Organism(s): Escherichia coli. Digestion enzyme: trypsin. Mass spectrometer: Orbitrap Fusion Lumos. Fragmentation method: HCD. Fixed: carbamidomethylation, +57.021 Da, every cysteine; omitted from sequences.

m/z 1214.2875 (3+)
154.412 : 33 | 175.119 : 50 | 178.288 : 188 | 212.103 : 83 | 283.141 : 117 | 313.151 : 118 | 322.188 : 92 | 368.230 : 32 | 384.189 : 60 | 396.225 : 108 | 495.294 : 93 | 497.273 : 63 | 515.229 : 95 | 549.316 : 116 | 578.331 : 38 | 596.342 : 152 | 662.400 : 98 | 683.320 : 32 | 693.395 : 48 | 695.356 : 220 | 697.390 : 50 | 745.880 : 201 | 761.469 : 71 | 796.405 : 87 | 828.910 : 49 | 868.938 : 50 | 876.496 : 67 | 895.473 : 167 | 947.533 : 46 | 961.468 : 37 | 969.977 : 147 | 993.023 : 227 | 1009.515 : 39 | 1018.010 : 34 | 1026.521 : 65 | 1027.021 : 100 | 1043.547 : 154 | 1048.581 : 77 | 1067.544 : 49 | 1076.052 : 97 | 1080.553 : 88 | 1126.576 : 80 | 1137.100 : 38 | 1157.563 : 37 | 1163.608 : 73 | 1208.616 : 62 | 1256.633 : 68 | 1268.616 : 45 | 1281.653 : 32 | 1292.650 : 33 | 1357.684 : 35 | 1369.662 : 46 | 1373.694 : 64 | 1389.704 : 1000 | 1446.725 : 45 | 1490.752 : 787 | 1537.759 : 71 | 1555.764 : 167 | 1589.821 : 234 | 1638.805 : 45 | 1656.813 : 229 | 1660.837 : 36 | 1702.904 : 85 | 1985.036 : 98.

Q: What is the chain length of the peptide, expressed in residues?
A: 35 residues.

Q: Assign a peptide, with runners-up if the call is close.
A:
1) AMPNTPALVNAGMTSVTPNALVTPEDTADVLNIFR (99%)

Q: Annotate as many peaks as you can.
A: 175.119 is y1, 212.103 is internal PN, 283.141 is internal PNA, 313.151 is internal PNT, 322.188 is y2, 384.189 is internal NTPA, 396.225 is internal PNAL, 495.294 is internal PALVN, 515.229 is b5, 549.316 is y4, 596.342 is internal PNALVT, 662.400 is y5, 683.320 is b7, 695.356 is y12++, 745.880 is y13++, 761.469 is y6, 796.405 is b8, 876.496 is y7, 895.473 is b9, 947.533 is y8, 993.023 is y18++, 1009.515 is b10, 1043.547 is y19++, 1048.581 is y9, 1080.553 is b11, 1163.608 is y10, 1208.616 is precursor-NH3+++, 1268.616 is b13, 1292.650 is y11, 1369.662 is b14, 1373.694 is y26++, 1389.704 is y12, 1490.752 is y13, 1537.759 is b16-H2O, 1555.764 is b16, 1589.821 is y14, 1638.805 is b17-H2O, 1656.813 is b17, 1702.904 is y15, 1985.036 is y18

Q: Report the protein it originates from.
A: Pyrroline-5-carboxylate reductase (proC, P0A9L8), residues 118 to 152.

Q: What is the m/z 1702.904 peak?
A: m/z 1702.904, ion y15, the last 15 residues (LVTPEDTADVLNIFR), charge 1+.

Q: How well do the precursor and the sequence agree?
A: The expected m/z is 1214.2832, making the error +3.6 ppm.